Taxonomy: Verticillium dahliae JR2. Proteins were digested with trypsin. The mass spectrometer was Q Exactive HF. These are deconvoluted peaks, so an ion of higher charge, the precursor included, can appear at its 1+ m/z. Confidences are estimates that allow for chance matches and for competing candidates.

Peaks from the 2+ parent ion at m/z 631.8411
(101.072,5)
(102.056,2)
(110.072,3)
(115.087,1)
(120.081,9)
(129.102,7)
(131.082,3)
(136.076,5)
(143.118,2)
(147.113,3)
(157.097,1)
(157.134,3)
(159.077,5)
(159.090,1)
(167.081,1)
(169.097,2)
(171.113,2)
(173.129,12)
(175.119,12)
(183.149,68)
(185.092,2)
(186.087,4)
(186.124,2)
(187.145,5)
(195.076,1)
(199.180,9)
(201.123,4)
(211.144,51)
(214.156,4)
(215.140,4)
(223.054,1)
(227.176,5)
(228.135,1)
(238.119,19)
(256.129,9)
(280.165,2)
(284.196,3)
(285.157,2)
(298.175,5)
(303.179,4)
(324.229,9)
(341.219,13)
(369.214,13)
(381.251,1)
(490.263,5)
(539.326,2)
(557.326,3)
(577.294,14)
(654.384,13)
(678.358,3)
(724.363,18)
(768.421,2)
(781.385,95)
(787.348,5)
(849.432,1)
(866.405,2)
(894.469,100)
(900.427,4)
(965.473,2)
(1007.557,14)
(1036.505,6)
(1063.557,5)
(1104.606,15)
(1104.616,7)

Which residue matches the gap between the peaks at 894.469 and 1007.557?
They sit 113.088 apart, and that matches leucine or isoleucine (L/I) (residue mass 113.084).

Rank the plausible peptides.
ASPIIGFSSVER (almost certain, 99%)

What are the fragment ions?
immonium E 102.06
immonium F 120.08
a2 131.08
int. IG-CO 143.12
int. SP-CO 157.10
b2 159.08
int. SP-H2O 167.08
int. IG 171.11
y1 175.12
int. PI-CO 183.15
int. SP 185.09
int. II-CO 199.18
int. PI 211.14
int. II 227.18
a3 228.14
b3-H2O 238.12
b3 256.13
int. SPI-H2O 280.17
int. IIG 284.20
int. SPI 298.18
int. PII 324.23
a4 341.22
b4 369.21
int. PIIG 381.25
y4 490.26
y5 577.29
y6 724.36
y7 781.39
y8 894.47
y9 1007.56
y10 1104.61

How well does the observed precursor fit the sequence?
The calculated m/z is 631.8406, so the error is +0.8 ppm.